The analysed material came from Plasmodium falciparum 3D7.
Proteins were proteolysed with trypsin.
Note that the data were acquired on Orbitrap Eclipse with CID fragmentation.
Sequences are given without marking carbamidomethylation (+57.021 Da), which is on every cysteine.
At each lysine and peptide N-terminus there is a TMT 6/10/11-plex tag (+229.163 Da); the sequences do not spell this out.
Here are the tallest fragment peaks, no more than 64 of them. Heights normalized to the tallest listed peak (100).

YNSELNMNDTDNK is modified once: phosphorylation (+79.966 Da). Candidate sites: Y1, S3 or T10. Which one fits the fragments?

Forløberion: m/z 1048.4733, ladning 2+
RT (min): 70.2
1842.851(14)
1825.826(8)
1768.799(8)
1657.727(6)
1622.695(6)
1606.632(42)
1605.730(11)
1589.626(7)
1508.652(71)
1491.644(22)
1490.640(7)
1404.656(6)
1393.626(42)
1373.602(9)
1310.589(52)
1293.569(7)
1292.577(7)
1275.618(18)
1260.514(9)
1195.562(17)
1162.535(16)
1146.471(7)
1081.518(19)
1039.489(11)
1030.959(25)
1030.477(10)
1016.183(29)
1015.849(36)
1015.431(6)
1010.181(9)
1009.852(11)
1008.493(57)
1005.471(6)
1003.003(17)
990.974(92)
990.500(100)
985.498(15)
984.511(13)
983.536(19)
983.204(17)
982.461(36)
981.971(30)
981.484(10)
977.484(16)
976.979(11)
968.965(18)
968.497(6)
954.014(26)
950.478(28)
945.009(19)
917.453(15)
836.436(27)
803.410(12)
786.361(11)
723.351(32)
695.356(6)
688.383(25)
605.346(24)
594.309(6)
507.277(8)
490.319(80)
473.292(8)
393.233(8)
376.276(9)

The peptide is YNSELNMNDT(+79.97)DNK, with the modification on T10. Putting the modification on T10 matches b4 at 723.351, b6 at 950.478 and b9 at 1310.589; putting it on S3 does not. The assignment to T10 agrees with b4 at 723.351, b6 at 950.478 and b9 at 1310.589, while the assignment to Y1 does not.

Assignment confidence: 99%
Labelled peaks: 376.276 = y1, 393.233 = b1, 473.292 = y2-NH3, 490.319 = y2, 507.277 = b2, 594.309 = b3, 605.346 = y3, 688.383 = y4-H3PO4, 695.356 = a4, 723.351 = b4, 786.361 = y4, 803.410 = y5-H3PO4, 836.436 = b5, 917.453 = y6-H3PO4, 950.478 = b6, 1015.431 = y6, 1081.518 = b7, 1146.471 = y7, 1162.535 = y8-H3PO4, 1195.562 = b8, 1260.514 = y8, 1275.618 = y9-H3PO4, 1292.577 = b9-H2O, 1293.569 = b9-NH3, 1310.589 = b9, 1373.602 = y9, 1393.626 = b10-H3PO4, 1404.656 = y10-H3PO4, 1508.652 = b11-H3PO4, 1605.730 = y12-H3PO4, 1606.632 = b11, 1622.695 = b12-H3PO4